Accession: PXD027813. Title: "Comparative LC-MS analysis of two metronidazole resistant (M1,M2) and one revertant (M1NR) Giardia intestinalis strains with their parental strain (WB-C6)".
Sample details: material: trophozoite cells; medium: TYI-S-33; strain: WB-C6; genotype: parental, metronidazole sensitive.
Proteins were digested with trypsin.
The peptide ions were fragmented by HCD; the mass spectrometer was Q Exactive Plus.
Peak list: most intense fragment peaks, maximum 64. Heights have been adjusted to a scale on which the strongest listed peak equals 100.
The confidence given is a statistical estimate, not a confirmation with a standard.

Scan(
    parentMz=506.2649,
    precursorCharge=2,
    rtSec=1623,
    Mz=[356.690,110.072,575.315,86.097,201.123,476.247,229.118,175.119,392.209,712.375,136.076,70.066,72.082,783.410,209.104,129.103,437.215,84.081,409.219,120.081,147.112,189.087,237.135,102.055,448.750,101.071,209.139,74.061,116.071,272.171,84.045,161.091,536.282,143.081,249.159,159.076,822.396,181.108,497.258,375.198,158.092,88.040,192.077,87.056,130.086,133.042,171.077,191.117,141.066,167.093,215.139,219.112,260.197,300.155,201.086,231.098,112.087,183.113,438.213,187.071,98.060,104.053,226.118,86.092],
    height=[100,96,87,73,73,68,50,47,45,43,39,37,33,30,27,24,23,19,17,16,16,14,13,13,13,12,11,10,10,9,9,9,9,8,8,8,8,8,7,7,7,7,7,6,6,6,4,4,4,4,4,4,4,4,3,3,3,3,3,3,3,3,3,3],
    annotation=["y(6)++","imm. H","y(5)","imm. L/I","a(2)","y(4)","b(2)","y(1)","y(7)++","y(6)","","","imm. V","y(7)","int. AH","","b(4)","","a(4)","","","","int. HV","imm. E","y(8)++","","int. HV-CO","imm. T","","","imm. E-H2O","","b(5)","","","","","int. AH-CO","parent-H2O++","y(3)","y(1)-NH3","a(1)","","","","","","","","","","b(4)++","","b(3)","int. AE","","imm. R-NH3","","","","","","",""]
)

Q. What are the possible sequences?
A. DLAHVTAER, probability 99%

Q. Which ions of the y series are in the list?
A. y1, y3, y4, y5, y6, y7 and y8.

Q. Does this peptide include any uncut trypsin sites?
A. No missed sites.

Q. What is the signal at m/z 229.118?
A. m/z 229.118, ion b(2), the first 2 residues (DL), charge 1+.